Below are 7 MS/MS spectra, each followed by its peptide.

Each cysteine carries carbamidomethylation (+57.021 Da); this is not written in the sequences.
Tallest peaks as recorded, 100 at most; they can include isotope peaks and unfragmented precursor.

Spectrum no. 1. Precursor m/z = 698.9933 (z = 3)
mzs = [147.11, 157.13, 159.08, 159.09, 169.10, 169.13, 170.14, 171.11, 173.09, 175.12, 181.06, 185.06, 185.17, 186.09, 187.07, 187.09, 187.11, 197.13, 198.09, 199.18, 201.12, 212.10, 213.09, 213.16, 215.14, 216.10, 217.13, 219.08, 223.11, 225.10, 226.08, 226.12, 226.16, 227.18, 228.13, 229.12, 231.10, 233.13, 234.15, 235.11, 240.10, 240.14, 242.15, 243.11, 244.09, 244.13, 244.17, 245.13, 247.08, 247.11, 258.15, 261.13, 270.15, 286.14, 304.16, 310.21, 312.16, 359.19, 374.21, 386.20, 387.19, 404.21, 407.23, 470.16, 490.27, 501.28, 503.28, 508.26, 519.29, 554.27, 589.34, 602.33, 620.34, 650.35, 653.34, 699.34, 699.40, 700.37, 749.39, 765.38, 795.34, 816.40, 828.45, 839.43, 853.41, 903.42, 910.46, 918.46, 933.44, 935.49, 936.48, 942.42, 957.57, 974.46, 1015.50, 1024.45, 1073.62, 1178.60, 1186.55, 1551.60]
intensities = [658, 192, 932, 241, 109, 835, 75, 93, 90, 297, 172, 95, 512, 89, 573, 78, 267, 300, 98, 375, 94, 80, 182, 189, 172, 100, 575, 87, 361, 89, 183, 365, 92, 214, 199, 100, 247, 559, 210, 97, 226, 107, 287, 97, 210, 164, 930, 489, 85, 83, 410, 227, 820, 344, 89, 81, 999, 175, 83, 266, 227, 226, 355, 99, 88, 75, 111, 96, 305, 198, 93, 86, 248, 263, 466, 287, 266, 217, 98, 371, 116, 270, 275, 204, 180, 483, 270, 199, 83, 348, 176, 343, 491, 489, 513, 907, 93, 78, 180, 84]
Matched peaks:
| m/z | ion |
|---|---|
| 147.11 | y1 +K |
| 404.21 | y3 +QE |
| 503.28 | y4 +V |
| 650.35 | y5 +F |
| 765.38 | y6 +D |
| 935.49 | y8 +GI |
| 1178.60 | y10 +DK |
| 187.07 | b2 +GE |
| 258.15 | y2-H2O |
| 386.20 | y3-H2O |
| 387.19 | y3-NH3 |
| 918.46 | y8-NH3 |
| 159.08 | a2 |
Plausible peptides:
* GEQNEDMLDKGIDFVQEK	good, 90%

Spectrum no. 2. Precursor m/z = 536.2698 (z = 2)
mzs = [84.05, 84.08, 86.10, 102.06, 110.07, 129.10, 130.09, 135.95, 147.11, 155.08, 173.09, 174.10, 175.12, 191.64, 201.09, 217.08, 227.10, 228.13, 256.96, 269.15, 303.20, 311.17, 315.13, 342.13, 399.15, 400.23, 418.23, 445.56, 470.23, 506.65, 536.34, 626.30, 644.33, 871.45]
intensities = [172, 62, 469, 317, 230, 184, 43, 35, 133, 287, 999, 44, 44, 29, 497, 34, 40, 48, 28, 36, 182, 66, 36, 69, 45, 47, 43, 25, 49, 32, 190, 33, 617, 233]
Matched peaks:
| m/z | ion |
|---|---|
| 147.11 | y1 +K |
| 303.20 | y3 +GV |
| 418.23 | y4 +D |
| 644.33 | y6 +PE |
| 871.45 | y9 +GGL |
| 201.09 | b2 +AE |
| 315.13 | b4 +GG |
| 129.10 | y1-H2O |
| 130.09 | y1-NH3 |
| 400.23 | y4-H2O |
| 626.30 | y6-H2O |
| 173.09 | a2 |
| 227.10 | int PE |
| 228.13 | int GGL |
| 342.13 | int PED |
| 399.15 | int PEDG |
| 84.05 | imm E-H2O |
| 84.08 | imm K-NH3 |
| 86.10 | imm L/I |
| 102.06 | imm E |
| 174.10 | a2 13C |
Plausible peptides:
* AEGGLPEDGVK	firm, 99%

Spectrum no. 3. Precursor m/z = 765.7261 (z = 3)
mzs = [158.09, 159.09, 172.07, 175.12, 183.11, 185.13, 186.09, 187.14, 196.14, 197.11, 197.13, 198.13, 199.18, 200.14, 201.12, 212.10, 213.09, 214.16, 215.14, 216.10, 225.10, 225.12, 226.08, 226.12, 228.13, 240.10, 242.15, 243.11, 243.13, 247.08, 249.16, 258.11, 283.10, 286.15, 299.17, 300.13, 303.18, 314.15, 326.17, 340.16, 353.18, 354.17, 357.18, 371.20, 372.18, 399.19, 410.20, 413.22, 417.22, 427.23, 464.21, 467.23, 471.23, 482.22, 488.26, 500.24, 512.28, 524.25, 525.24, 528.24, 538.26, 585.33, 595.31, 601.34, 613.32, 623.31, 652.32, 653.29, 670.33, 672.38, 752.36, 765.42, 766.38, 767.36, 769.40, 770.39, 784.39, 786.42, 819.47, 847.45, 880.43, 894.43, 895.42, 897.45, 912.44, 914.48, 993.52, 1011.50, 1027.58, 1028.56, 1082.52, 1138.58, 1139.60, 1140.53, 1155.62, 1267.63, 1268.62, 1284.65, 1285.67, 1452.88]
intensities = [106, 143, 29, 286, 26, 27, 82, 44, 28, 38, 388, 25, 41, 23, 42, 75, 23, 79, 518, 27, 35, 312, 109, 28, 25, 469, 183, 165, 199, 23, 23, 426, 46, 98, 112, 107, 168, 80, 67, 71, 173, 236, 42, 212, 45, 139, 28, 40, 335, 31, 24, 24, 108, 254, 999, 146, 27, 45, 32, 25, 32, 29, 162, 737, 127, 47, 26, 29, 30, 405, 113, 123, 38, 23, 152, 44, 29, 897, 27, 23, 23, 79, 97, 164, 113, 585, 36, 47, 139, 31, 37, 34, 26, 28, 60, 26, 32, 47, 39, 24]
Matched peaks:
| m/z | ion |
|---|---|
| 175.12 | y1 +R |
| 303.18 | y2 +Q |
| 417.22 | y3 +N |
| 488.26 | y4 +A |
| 601.34 | y5 +I |
| 672.38 | y6 +A |
| 786.42 | y7 +N |
| 914.48 | y8 +Q |
| 1155.62 | y10 +QL |
| 243.13 | b2 +EI |
| 372.18 | b3 +E |
| 500.24 | b4 +Q |
| 613.32 | b5 +L |
| 784.39 | b7 +GN |
| 912.44 | b8 +Q |
| 1011.50 | b9 +V |
| 1268.62 | b11 +EQ |
| 158.09 | y1-NH3 |
| 286.15 | y2-NH3 |
| 471.23 | y4-NH3 |
| 769.40 | y7-NH3 |
| 897.45 | y8-NH3 |
| 1267.63 | y11-NH3 |
| 225.12 | b2-H2O |
| 354.17 | b3-H2O |
| 482.22 | b4-H2O |
| 595.31 | b5-H2O |
| 767.36 | b7-NH3 |
| 894.43 | b8-H2O |
| 895.42 | b8-NH3 |
| 215.14 | a2 |
| 585.33 | a5 |
| 172.07 | int GN |
| 185.13 | int AI |
| 186.09 | int NA |
| 200.14 | int QV-CO |
| 214.16 | int QL-CO |
| 228.13 | int QV |
| 240.10 | int EQ-H2O |
| 242.15 | int QL |
| 243.11 | int NQ |
| 258.11 | int EQ |
| 299.17 | int QLG |
| 300.13 | int GNQ |
| 314.15 | int QNA |
| 357.18 | int QVE |
| 413.22 | int QLGN |
| 427.23 | int LQNA |
Plausible peptides:
* EIEQLGNQVEQLQNAIANQR	firm, 99%

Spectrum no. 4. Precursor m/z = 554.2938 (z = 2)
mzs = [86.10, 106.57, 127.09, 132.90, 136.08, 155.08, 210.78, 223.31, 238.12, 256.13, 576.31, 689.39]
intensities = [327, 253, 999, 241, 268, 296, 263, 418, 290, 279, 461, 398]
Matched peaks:
| m/z | ion |
|---|---|
| 576.31 | y5 |
| 689.39 | y6 +I |
| 155.08 | b2 +GP |
| 256.13 | b3 +T |
| 238.12 | b3-H2O |
| 127.09 | a2 |
| 86.10 | imm L/I |
| 136.08 | imm Y |
Plausible peptides:
* GPTYIQSVSR	good, 90%

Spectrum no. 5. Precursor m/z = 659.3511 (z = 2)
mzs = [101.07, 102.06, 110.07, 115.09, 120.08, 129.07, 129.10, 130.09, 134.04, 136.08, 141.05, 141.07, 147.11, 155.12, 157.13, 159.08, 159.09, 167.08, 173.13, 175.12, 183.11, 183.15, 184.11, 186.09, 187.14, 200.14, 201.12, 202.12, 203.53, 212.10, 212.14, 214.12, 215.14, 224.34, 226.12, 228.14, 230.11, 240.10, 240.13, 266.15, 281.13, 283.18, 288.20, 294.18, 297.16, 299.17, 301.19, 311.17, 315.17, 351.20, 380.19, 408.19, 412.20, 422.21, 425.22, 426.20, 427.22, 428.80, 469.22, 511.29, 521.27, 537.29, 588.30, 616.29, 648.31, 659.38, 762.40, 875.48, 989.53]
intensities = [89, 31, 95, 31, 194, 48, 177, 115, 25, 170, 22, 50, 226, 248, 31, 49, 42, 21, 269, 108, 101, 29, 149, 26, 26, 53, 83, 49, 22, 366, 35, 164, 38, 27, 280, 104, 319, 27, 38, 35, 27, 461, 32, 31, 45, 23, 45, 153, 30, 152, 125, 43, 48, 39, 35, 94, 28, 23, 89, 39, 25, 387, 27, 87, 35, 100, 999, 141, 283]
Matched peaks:
| m/z | ion |
|---|---|
| 147.11 | y1 +K |
| 294.18 | y2 +F |
| 351.20 | y3 +G |
| 537.29 | y4 +W |
| 762.40 | y6 +PQ |
| 875.48 | y7 +L |
| 989.53 | y8 +N |
| 129.07 | b2 +AG |
| 230.11 | b3 +T |
| 129.10 | y1-H2O |
| 130.09 | y1-NH3 |
| 648.31 | y5-NH3 |
| 212.10 | b3-H2O |
| 311.17 | b4-H2O |
| 425.22 | b5-H2O |
| 426.20 | b5-NH3 |
| 101.07 | a2 |
| 202.12 | a3 |
| 141.07 | int GT-H2O |
| 159.08 | int GT |
| 173.13 | int TV-CO |
| 183.11 | int TV-H2O |
| 200.14 | int NL-CO |
| 201.12 | int TV |
| 214.12 | int VN |
| 226.12 | int PQ |
| 228.14 | int NL |
| 297.16 | int TVN-H2O |
| 315.17 | int TVN |
| 412.20 | int PQW |
| 469.22 | int PQWG |
| 616.29 | int PQWGF |
| 120.08 | imm F |
| 159.09 | imm W |
Plausible peptides:
* AGTVNLPQWGFK	firm, 99%

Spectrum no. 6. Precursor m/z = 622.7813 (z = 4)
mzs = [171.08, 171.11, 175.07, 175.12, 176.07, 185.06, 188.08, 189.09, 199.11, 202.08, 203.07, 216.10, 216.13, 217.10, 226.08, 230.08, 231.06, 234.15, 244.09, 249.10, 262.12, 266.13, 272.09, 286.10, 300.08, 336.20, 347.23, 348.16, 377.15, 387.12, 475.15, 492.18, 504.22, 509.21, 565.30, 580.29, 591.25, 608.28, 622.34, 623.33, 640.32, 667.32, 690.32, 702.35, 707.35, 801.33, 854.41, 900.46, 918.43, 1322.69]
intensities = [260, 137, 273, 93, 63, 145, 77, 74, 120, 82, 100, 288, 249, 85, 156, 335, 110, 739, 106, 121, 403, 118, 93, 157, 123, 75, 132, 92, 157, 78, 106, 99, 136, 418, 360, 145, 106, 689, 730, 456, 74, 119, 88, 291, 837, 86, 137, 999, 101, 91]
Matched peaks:
| m/z | ion |
|---|---|
| 234.15 | y2 +SK |
| 347.23 | y3 +L |
| 565.30 | y5 +SM |
| 702.35 | y6 +H |
| 900.46 | y8 +PT |
| 244.09 | b2 +NE |
| 509.21 | b4 +QH |
| 608.28 | b5 +V |
| 707.35 | b6 +V |
| 854.41 | b7 +F |
| 216.13 | y2-H2O |
| 226.08 | b2-H2O |
| 492.18 | b4-NH3 |
| 591.25 | b5-NH3 |
| 690.32 | b6-NH3 |
| 216.10 | a2 |
| 580.29 | a5 |
| 171.08 | int ST-H2O |
| 171.11 | int PT-CO |
| 175.07 | int SS |
| 185.06 | int DS-H2O |
| 189.09 | int ST |
| 199.11 | int PT |
| 202.08 | int ND-CO |
| 203.07 | int DS |
| 230.08 | int ND |
| 231.06 | int DD |
| 262.12 | int FN |
| 266.13 | int QH |
| 336.20 | int HVV |
| 377.15 | int FND |
| 667.32 | int PTHSML |
Plausible peptides:
* NEQHVVFNDDSSTDPTHSMLSK	good, 90%

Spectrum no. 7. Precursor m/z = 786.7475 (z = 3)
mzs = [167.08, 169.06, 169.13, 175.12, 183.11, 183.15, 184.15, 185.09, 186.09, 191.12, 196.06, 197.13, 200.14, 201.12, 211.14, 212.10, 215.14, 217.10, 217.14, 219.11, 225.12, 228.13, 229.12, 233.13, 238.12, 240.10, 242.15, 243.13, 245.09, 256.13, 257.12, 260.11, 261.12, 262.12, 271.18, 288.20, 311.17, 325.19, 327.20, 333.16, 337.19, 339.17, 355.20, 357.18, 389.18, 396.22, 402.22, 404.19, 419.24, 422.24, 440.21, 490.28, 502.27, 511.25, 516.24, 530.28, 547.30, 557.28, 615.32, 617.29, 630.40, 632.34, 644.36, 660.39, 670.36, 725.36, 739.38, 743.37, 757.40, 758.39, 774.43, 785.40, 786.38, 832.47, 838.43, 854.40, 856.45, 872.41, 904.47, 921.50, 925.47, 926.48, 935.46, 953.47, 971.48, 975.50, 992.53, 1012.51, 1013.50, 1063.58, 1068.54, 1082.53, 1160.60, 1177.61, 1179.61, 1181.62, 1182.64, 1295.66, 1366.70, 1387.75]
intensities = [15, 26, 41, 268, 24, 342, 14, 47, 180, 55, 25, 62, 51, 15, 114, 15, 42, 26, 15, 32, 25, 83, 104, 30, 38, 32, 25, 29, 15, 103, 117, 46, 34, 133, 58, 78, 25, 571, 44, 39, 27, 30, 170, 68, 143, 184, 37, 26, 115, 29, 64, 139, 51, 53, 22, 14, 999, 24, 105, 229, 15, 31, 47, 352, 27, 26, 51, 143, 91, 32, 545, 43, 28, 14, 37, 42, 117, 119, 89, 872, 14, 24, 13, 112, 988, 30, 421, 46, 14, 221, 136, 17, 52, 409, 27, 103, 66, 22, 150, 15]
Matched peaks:
| m/z | ion |
|---|---|
| 175.12 | y1 +R |
| 288.20 | y2 +I |
| 419.24 | y3 +M |
| 490.28 | y4 +A |
| 547.30 | y5 +G |
| 660.39 | y6 +I |
| 774.43 | y7 +N |
| 921.50 | y8 +F |
| 992.53 | y9 +A |
| 1063.58 | y10 +A |
| 1177.61 | y11 +N |
| 1387.75 | y13 +PI |
| 197.13 | b2 +VP |
| 355.20 | b4 +GT |
| 615.32 | b6 +PY |
| 743.37 | b7 +Q |
| 856.45 | b8 +L |
| 971.48 | b9 +D |
| 1068.54 | b10 +P |
| 1181.62 | b11 +I |
| 1295.66 | b12 +N |
| 1366.70 | b13 +A |
| 271.18 | y2-NH3 |
| 402.22 | y3-NH3 |
| 530.28 | y5-NH3 |
| 757.40 | y7-NH3 |
| 904.47 | y8-NH3 |
| 975.50 | y9-NH3 |
| 337.19 | b4-H2O |
| 725.36 | b7-H2O |
| 953.47 | b9-H2O |
| 169.13 | a2 |
| 327.20 | a4 |
| 1179.61 | p²⁺ |
| 183.15 | int PI-CO |
| 186.09 | int NA |
| 191.12 | int AF-CO |
| 200.14 | int IN-CO |
| 201.12 | int LD-CO |
| 211.14 | int PI |
| 219.11 | int AF |
| 228.13 | int IN |
| 229.12 | int LD |
| 233.13 | int PY-CO |
| 238.12 | int PGT-H2O |
| 242.15 | int QL |
| 256.13 | int PGT |
| 257.12 | int NAA |
| 260.11 | int GAM |
| 261.12 | int PY |
| 262.12 | int FN |
| 325.19 | int PIN |
| 333.16 | int AFN |
| 357.18 | int QLD |
| 389.18 | int PYQ |
| 396.22 | int PINA |
| 404.19 | int NAAF |
| 440.21 | int DPIN |
| 516.24 | int PGTPY |
| 617.29 | int PYQLD |
| 184.15 | int PI-CO 13C |
Plausible peptides:
* VPGTPYQLDPINAAFNIGAMIR	firm, 99%

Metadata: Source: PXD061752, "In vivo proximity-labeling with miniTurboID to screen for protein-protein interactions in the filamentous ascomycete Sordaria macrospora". Biological source: Sordaria macrospora. Mycelium grown 3 days in BMM, biotin pulse; lysis, Strep-Tactin affinity capture of biotinylated proteins, SDS-PAGE, in-gel trypsin digestion, C18 StageTips; nanoLC C18 on Q Exactive HF, data-dependent top10 HCD; MaxQuant LFQ. Protein cleavage by trypsin. Analysis was carried out on Q Exactive HF. Note that fragments of known charge are reported as if singly charged.